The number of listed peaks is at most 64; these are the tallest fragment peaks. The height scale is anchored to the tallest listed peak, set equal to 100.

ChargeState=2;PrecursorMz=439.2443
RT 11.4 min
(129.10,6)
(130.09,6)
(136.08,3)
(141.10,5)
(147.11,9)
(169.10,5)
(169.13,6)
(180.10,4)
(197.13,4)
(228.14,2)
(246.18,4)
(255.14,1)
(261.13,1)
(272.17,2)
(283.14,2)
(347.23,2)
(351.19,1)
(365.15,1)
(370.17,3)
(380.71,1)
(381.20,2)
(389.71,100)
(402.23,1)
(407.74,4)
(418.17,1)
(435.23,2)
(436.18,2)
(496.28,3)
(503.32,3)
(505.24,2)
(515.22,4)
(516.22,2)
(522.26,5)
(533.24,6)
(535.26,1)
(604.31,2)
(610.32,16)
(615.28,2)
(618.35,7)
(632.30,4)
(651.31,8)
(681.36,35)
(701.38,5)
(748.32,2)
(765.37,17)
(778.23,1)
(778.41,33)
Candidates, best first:
1. VPANSYVK 99%
PTMs: none
Molecular formula: C40H64N10O12
Mass error: +4.0 ppm
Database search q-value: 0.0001
Protein match: Large ribosomal subunit protein eL15 (rpl15e, P61370)
Species: Methanococcus maripaludis
Order not fixed by the main ion series: S5-Y6
Marked peaks: y1-18 = 129.10 | y1-17 = 130.09 | Y immonium = 136.08 | internal-PA-28 = 141.10 | y1 = 147.11 | internal-PA = 169.10 | a2 = 169.13 | b2 = 197.13 | y2 = 246.18 | internal-PAN = 283.14 | internal-NSY = 365.15 | internal-PANS = 370.17 | y7-18^2 = 380.71 | y7-17^2 = 381.20 | y7^2 = 389.71 | internal-ANSY = 436.18 | y4 = 496.28 | internal-PANSY = 533.24 | a6 = 604.31 | y5 = 610.32 | b6-17 = 615.28 | b6 = 632.30 | y6 = 681.36 | y7 = 778.41

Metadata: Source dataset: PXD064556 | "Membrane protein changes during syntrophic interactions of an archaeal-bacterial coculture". Species listed for the study: Nitratidesulfovibrio vulgaris str. Hildenborough and Methanococcus maripaludis S2. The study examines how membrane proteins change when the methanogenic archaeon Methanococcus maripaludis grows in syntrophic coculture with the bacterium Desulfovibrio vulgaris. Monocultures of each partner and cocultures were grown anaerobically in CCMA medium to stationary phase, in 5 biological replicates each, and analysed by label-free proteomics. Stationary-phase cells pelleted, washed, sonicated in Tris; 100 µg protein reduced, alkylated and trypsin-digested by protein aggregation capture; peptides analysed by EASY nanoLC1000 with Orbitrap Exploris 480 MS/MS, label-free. Conditions of this sample: treatment: monoculture; material: whole cells; medium: CCMA medium, anaerobic, 37 °C; time: stationary phase. Digestion of the proteins employed trypsin. Precursors were fragmented using HCD; instrument: Orbitrap Exploris 480.